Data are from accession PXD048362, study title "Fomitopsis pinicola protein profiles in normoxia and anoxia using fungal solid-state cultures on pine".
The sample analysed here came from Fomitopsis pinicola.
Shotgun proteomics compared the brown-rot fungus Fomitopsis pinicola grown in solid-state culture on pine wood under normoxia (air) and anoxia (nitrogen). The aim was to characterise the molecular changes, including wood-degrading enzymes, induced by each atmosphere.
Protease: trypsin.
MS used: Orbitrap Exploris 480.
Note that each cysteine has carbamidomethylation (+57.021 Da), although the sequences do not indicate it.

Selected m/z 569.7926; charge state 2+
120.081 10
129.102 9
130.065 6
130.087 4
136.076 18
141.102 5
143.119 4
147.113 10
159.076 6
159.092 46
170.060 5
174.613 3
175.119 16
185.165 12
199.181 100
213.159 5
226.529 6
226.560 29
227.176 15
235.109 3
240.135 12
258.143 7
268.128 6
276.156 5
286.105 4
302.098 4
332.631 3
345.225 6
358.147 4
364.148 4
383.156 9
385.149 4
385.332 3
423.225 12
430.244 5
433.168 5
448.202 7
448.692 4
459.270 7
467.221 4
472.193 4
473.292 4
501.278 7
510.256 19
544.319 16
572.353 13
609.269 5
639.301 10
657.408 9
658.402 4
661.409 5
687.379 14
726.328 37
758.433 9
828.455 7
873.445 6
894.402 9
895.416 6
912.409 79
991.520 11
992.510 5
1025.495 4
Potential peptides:
1. LIWSESFEK - almost certain, 99%
PTMs: none
Calculated monoisotopic mass: 1137.5706 Da
Bond coverage: 8 of 8
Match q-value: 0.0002
Measured neutral mass: 1137.571 Da
Order not fixed by the main ion series: none
Marked peaks:
Imm-F 120.081
y1-H2O 129.102
y1-NH3 130.087
y1 147.113
Imm-W 159.092
a2 199.181
b2 227.176
int SF 235.109
y2-H2O 258.143
y2 276.156
int ESF 364.148
y3 423.225
y4 510.256
y5 639.301
y6 726.328
y7-H2O 894.402
y7 912.409
y8 1025.495
Likely also present: VLFYGHYDVIAASPR/3 at m/z 569.97, with y1 175.119, b2 213.159, y4 430.244, y5 501.278, y8 828.455, y9 991.520